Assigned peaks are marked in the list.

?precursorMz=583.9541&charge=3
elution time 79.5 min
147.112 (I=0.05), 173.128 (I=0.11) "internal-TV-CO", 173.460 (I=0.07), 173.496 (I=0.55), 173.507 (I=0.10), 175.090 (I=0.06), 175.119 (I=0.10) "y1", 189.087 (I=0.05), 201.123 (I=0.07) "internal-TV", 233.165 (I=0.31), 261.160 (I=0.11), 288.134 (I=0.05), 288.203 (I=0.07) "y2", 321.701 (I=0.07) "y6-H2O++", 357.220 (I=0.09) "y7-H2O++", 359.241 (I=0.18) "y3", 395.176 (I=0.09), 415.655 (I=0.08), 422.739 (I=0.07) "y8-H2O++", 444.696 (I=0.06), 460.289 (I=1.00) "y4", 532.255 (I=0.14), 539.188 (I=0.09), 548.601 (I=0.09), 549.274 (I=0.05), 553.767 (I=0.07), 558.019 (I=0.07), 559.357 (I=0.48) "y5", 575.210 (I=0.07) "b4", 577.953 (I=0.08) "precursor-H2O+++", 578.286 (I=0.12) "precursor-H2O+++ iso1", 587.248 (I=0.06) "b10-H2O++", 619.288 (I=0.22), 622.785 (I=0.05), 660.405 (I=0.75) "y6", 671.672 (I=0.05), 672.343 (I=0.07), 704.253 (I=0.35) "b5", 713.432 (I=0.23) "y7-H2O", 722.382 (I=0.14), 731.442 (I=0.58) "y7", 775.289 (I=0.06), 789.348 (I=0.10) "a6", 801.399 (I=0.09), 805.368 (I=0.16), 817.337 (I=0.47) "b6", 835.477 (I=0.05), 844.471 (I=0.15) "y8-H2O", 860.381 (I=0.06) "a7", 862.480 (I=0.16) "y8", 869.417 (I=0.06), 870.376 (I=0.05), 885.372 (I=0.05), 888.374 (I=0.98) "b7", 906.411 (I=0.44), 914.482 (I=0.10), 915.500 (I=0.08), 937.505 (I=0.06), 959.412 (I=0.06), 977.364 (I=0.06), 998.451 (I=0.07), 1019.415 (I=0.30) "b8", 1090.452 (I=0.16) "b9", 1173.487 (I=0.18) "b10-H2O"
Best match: [Acetyl]-YSH[Oxidation]EEIAMATVTALR (prob. 90%)
Modified residues: acetylation on the N-terminus and oxidation on H3
Formula: C75H120N20O26S
Calculated monoisotopic mass: 1748.8403 Da
Precursor error: +0.1 ppm
Bond coverage: 11 of 14
Residues whose order the peaks leave open: Y1-E4

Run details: Organism: Sus scrofa. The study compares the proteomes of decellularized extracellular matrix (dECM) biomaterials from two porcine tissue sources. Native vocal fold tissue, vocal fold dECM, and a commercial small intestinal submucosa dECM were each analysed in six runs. Sample details: material: vocal fold; treatment: native (not decellularized). Enzyme used for proteolysis: trypsin. Measured on Orbitrap Fusion.